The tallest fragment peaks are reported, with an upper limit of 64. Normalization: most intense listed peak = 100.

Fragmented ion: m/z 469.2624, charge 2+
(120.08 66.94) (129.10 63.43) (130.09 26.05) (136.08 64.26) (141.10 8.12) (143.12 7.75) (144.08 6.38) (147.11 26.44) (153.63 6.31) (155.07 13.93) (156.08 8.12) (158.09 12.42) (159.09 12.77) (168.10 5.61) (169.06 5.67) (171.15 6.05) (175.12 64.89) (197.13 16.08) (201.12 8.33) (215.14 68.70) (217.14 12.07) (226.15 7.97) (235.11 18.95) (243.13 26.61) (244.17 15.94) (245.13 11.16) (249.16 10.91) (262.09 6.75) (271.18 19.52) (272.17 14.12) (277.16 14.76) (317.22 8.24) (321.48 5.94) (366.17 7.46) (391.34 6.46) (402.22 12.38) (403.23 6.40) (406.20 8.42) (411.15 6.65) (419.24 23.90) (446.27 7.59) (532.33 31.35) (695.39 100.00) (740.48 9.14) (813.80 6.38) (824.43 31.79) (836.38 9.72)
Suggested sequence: IEYIMLR 0.98
Chemical formula: C43H72N10O11S; Error: -0.0 ppm
Fragment ions: y1 175.12; y3 419.24; y4 532.33; y5 695.39; y6 824.43; b2 243.13; b3 406.20; y1-NH3 158.09; y2-NH3 271.18; y3-NH3 402.22; a2 215.14; internal IM-CO 217.14; internal IM 245.13; internal YI-CO 249.16; internal YI 277.16; immonium Y 136.08

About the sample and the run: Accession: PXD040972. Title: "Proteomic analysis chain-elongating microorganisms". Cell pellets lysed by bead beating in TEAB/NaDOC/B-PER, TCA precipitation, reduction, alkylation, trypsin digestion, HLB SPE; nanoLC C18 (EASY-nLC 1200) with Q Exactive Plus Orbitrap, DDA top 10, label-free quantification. Recorded for this sample: organism: Clostridium kluyveri-dominated enrichment culture; material: cell pellet; medium: mineral medium. The digestion used trypsin. The fragmentation method was HCD.